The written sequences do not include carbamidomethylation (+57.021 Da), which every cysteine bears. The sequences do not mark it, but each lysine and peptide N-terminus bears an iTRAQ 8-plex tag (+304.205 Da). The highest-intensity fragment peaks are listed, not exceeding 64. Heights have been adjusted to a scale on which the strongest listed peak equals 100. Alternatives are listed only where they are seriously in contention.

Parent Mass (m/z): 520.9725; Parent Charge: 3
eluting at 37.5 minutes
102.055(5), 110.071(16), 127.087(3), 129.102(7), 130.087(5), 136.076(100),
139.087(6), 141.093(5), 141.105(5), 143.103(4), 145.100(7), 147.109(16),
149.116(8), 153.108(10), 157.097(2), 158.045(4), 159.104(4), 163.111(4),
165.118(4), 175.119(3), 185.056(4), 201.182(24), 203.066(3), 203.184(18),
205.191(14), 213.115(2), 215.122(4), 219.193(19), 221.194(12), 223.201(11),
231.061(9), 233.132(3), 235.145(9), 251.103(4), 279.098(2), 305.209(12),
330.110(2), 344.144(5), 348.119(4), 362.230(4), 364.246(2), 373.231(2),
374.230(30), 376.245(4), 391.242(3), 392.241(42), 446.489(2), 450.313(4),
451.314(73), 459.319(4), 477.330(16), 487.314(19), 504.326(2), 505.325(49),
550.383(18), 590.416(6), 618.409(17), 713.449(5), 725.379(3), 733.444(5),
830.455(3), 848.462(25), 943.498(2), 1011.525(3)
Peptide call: SLIN(+0.98)DYVK (0.99)
Modified residues: deamidation on N4
Molecular formula: C57[13C]14H117N15[15N]2O21
Bond coverage: 6 of 7
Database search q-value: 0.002
Residues the ladder does not order: N4-D5
Identified fragments: 136.08 -> Imm-Y, 203.07 -> int(N(+0.98)D-CO), 231.06 -> int(N(+0.98)D), 251.10 -> int(DY-CO), 279.10 -> int(DY), 305.21 -> tag ion, 344.14 -> int(IN(+0.98)D), 364.25 -> a1, 392.24 -> b1, 451.31 -> y1, 477.33 -> a2, 487.31 -> b2-H2O, 505.33 -> b2, 550.38 -> y2, 590.42 -> a3, 618.41 -> b3, 713.45 -> y3, 830.46 -> b5-H2O, 848.46 -> b5, 943.50 -> y5, 1011.53 -> b6

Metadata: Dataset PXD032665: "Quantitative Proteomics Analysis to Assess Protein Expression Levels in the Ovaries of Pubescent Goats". Taxon: Capra hircus. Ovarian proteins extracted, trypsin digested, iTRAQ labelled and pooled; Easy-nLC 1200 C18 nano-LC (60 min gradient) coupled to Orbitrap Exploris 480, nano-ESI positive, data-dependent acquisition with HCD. Conditions of this sample: strain: Anhui white goat; material: ovary; itraq mix: prepubertal and pubertal ovaries. The proteins were cleaved with trypsin.